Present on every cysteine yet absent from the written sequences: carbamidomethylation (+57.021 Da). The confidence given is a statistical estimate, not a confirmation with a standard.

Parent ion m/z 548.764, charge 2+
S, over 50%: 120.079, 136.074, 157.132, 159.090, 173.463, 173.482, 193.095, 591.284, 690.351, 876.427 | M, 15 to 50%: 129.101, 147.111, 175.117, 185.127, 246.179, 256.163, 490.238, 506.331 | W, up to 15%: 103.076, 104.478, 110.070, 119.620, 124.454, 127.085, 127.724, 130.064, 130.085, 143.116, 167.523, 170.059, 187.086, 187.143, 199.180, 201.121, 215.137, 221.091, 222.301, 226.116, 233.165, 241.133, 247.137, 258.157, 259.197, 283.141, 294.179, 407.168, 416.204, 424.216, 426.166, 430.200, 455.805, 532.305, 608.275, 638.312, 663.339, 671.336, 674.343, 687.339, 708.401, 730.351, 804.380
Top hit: GYWVTWER [almost certain]
PTMs: none
Molecular formula: C53H69N13O13
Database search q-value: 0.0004
Stretches of unproven order: G1-Y2, W6-E7
Peak annotations:
ion	m/z
imm Y	136.074
imm W	159.090
y1	175.117
a2	193.095
internal VT	201.121
b2	221.091
b3	407.168
y6-NH3^2	430.200
y3	490.238
y4	591.284
y5	690.351
y6	876.427

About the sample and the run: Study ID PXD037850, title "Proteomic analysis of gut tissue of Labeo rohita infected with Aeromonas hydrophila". Taxon: Labeo rohita. Protease for the digest: trypsin. Data were collected with HCD fragmentation on Orbitrap Fusion.